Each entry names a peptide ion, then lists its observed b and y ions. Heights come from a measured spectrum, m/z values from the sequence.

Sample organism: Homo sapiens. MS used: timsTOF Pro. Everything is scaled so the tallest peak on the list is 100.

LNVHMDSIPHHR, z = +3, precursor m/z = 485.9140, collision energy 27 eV
225.122[67] <y3++>
312.178[31] <y2>
449.237[44] <y3>
496.740[62] <y8++>
546.290[100] <y4>
565.270[52] <y9++>
710.329[31] <b6>
746.406[26] <y6>
797.361[31] <b7>
861.433[47] <y7>
1129.532[28] <y9>

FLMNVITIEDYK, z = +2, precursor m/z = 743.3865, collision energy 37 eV
261.160[70] <b2>
310.176[77] <y2>
392.200[16] <b3>
425.203[76] <y3>
506.243[44] <b4>
554.246[100] <y4>
605.312[57] <b5>
667.330[86] <y5>
768.377[21] <y6>
819.443[47] <b7>
881.461[35] <y7>
980.530[54] <y8>
1061.570[63] <b9>
1094.573[54] <y9>
1225.613[43] <y10>
1339.660[39] <b11>

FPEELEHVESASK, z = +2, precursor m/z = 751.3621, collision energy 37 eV
374.171[100] <b3>
503.214[92] <b4>
521.257[44] <y5>
616.298[53] <b5>
757.384[65] <y7>
886.427[34] <y8>
999.511[46] <y9>
1110.510[29] <b9>
1128.553[47] <y10>
1354.649[26] <y12>

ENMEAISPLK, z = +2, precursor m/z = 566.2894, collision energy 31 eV
357.250[58] <y3>
375.133[86] <b3>
444.282[73] <y4>
557.366[100] <y5>
628.403[84] <y6>
688.297[29] <b6>
757.445[32] <y7>
888.486[51] <y8>
1002.529[34] <y9>

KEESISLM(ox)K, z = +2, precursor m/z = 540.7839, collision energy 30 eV
294.148[45] <y2>
407.232[36] <y3>
474.219[100] <b4>
494.264[41] <y4>
607.348[21] <y5>
674.336[37] <b6>
694.380[46] <y6>
787.420[39] <b7>
823.423[29] <y7>
934.455[20] <b8>
952.466[16] <y8>

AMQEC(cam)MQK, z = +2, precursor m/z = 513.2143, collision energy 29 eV
275.171[75] <y2>
331.143[100] <b3>
406.212[87] <y3>
460.186[71] <b4>
566.242[87] <y4>
695.285[100] <y5>
823.344[88] <y6>
879.316[41] <b7>
954.384[65] <y7>

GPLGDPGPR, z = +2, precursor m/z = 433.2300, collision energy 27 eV
272.172[100] <y2>
440.214[33] <b5>
537.267[36] <b6>
541.273[43] <y5>
594.288[34] <b7>
691.341[34] <b8>
711.378[70] <y7>

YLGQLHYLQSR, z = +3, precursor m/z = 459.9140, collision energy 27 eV
262.151[43] <y2>
390.210[41] <y3>
438.224[61] <b7++>
458.754[42] <y7++>
503.294[14] <y4>
551.294[54] <y9++>
607.836[70] <y10++>
666.357[100] <y5>
712.378[36] <b6>
803.416[21] <y6>
916.500[37] <y7>
1101.580[28] <y9>

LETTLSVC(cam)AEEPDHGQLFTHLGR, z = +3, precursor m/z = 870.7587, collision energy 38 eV
422.245[28] <y7++>
558.313[42] <b5>
583.315[86] <y10++>
645.345[23] <b6>
689.355[59] <y12++>
730.399[50] <y6>
744.414[70] <b7>
884.396[84] <b16++>
904.444[57] <b8>
933.931[100] <y16++>
983.465[62] <y17++>
1026.981[76] <y18++>
1028.564[60] <y9>
1083.523[42] <y19++>
1134.047[8] <y20++>
1165.623[45] <y10>
1190.068[51] <b21++>
1233.567[14] <b11>